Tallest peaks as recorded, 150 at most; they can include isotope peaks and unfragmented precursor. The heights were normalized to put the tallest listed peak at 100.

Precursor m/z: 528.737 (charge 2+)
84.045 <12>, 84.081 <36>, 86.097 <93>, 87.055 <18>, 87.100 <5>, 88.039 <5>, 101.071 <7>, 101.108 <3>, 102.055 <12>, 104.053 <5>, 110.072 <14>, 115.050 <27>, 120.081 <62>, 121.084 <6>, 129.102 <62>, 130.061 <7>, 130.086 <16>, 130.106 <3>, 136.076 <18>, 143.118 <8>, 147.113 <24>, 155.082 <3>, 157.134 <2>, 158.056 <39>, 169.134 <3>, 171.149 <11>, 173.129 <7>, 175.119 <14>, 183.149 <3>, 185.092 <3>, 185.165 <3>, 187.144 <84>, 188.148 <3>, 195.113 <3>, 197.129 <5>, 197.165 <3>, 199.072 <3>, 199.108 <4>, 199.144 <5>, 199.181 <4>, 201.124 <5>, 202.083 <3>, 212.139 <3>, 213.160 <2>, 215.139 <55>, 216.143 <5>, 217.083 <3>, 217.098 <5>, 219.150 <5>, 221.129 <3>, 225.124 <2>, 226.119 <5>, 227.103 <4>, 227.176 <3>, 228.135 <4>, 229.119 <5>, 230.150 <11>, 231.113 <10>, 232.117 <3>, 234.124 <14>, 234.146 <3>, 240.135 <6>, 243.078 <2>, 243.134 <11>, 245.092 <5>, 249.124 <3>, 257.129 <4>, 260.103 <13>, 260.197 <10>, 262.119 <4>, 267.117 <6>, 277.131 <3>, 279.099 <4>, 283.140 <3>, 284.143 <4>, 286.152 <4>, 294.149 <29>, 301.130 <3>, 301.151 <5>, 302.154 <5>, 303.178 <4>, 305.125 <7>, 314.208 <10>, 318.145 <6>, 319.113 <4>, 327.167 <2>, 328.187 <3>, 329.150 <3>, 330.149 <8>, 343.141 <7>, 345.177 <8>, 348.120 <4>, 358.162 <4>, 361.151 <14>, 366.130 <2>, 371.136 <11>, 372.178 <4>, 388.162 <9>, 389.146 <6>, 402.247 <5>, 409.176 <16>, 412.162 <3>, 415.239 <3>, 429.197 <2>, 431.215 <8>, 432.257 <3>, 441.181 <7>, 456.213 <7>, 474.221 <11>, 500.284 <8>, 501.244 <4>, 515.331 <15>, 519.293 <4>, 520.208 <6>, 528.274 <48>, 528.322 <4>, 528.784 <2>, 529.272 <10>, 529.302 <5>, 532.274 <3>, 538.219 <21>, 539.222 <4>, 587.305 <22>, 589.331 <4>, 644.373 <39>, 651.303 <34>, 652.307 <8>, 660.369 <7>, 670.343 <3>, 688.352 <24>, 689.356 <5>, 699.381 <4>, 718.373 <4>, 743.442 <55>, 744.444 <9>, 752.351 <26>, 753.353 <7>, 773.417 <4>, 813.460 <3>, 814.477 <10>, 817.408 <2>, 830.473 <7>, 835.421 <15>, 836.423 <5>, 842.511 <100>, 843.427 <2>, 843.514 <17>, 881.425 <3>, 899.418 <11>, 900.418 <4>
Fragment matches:
- 147.113: y1
- 294.149: y2
- 409.176: y3
- 538.219: y4
- 651.303: y5
- 752.351: y6
- 899.418: y7
- 129.102: y1-H2O
- 130.086: y1-NH3
- 230.150: y2-CH4SO
- 345.177: y3-CH4SO
- 474.221: y4-CH4SO
- 520.208: y4-H2O
- 587.305: y5-CH4SO
- 688.352: y6-CH4SO
- 835.421: y7-CH4SO
- 358.162: int(LED)
- 84.045: imm E-H2O
- 84.081: imm K-NH3
- 86.097: imm L/I
- 87.055: imm N
- 88.039: imm D
- 101.108: imm K
- 102.055: imm E
- 104.053: imm M
- 120.081: imm F
- 87.100: imm L/I isotope
- 121.084: imm F isotope
- 130.106: y1-H2O isotope
- 539.222: y4 isotope
- 652.307: y5 isotope
- 689.356: y6-CH4SO isotope
- 753.353: y6 isotope
- 836.423: y7-CH4SO isotope
- 900.418: y7 isotope
Match: (ac)-NFTLEDM(ox)K with an M+1 precursor, probability 55%; else (ac)-N(deam)FTLEDM(ox)K, probability 35%
Deamidation and a 13C precursor both add about 1 Da.

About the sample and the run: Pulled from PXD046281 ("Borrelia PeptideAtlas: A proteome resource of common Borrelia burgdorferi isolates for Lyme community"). The sample originates from Borreliella burgdorferi. Sample conditions: run type: fraction series; strain: B31-5A4; extract: total proteome, high pH reversed-phase fractionation; fraction: fraction 8.